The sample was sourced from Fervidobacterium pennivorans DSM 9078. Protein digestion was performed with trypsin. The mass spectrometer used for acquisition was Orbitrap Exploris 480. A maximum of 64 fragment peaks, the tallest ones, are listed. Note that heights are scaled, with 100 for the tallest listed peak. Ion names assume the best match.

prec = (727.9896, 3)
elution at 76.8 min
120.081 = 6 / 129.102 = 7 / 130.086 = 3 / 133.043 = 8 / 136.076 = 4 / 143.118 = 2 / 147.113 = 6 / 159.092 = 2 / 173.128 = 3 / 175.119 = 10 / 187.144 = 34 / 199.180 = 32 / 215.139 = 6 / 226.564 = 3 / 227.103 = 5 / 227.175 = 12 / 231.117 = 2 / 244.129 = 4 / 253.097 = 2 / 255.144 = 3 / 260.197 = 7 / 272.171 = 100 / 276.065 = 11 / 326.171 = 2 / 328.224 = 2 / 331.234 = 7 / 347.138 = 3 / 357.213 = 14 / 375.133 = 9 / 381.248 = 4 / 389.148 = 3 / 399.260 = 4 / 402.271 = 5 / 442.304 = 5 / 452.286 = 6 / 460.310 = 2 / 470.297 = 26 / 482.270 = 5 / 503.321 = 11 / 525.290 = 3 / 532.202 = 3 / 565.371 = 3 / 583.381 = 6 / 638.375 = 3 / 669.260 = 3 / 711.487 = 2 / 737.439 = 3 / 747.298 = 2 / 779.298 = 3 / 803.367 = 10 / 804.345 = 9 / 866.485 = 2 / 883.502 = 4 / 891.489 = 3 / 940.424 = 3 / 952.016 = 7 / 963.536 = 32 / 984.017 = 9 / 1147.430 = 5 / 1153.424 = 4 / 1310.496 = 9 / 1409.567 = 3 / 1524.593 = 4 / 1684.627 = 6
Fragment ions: 120.08: imm F | 133.04: imm C(cam) | 136.08: imm Y | 175.12: y1 | 199.18: a2 | 227.18: b2 | 255.14: y2-NH3 | 272.17: y2 | 375.13: internal C(cam)DV | 389.15: internal IC(cam)D | 532.20: internal PFDGD | 803.37: y7 | 940.42: y8
Leading candidate: IIC(cam)DVYSDFEHPFDGDPR (90%)
Theoretical neutral mass: 2180.9473 Da | Mass error: -0.2 ppm | Matched intensity: 39% | Backbone bonds with an ion: 5 of 17 | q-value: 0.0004 | Protein match: Glutamine synthetase (Ferpe_0791, H9UBL4) | Residues: 95-112 | Organism: Fervidobacterium pennivorans | Residues whose order the peaks leave open: C3-E10, P12-D16